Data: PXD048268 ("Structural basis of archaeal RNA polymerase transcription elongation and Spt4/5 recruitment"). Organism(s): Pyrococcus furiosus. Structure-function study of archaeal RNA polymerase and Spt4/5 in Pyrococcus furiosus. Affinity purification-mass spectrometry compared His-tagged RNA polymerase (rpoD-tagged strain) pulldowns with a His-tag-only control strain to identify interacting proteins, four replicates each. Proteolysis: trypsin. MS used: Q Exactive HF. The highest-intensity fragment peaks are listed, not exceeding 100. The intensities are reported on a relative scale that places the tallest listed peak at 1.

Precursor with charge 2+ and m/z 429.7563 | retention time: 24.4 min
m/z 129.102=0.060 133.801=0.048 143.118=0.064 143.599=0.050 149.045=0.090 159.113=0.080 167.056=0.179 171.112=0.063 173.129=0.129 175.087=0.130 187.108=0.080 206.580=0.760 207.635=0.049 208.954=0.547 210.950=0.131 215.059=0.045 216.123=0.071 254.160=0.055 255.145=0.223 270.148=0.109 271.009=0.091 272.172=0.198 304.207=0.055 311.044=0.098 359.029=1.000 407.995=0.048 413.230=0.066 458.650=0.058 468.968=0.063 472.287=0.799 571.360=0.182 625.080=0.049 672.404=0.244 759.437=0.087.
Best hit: no confident match
Neutral mass: 857.498 Da